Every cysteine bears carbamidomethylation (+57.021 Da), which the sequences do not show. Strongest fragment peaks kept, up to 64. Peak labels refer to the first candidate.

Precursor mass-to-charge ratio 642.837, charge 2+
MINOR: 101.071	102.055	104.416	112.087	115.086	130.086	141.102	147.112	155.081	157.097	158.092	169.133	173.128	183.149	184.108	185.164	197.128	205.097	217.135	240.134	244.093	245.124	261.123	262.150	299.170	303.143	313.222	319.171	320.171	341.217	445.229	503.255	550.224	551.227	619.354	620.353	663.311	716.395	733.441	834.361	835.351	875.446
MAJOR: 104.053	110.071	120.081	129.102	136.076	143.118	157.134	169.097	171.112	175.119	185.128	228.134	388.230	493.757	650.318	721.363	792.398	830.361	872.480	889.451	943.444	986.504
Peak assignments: immonium R-NH3 at 112.087; immonium F at 120.081; a2 at 157.134; y1-NH3 at 158.092; y1 at 175.119; b2 at 185.128; int. PAA at 240.134; b3 at 299.170; y4 at 388.230; y9++ at 445.229; y10++ at 493.757; y5 at 503.255; y7 at 721.363; y8 at 792.398; y9 at 889.451; y10 at 986.504
Matches:
  ALNPPAAFDAAAR, 0.99
Modified residues: none
Chemical formula: C57H89N17O17
Calculated monoisotopic mass: 1283.6622 Da
Matched intensity: 40%
Backbone bonds with an ion: 8 of 12
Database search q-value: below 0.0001
Organism: Bordetella bronchiseptica
Precursor neutral mass: 1283.659 Da
Order taken from the database: A1-L2, A7-F8

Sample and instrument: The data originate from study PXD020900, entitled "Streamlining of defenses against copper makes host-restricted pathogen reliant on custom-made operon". The analysed material came from Bordetella bronchiseptica. The proteins had been digested by trypsin. The instrument was Q Exactive.